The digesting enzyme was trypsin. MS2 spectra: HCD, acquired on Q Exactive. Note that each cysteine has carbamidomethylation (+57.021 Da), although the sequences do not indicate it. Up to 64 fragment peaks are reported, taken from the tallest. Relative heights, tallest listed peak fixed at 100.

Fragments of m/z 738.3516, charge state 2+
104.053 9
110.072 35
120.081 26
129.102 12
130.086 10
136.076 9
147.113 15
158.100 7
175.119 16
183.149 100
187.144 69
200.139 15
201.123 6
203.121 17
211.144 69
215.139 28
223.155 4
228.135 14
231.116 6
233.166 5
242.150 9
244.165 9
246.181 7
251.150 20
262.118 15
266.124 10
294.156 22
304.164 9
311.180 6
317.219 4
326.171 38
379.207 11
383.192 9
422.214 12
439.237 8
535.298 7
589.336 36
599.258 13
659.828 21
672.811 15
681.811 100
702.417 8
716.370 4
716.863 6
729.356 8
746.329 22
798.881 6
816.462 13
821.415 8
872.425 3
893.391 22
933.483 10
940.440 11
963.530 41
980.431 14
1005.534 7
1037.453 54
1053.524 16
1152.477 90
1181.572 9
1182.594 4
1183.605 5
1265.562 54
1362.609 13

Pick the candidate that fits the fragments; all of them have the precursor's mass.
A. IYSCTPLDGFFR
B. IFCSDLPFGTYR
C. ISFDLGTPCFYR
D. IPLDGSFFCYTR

Candidate D.

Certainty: almost certain
Matched peaks: y1 = 175.119; y4 = 599.258; y5 = 746.329; y6 = 893.391; y7 = 980.431; y8 = 1037.453; y9 = 1152.477; y10 = 1265.562; y11 = 1362.609; y11(2+) = 681.811; b2 = 211.144; y11-H2O(2+) = 672.811; a2 = 183.149; int(PLD) = 326.171; int(PLDG) = 383.192; imm. F = 120.081; imm. Y = 136.076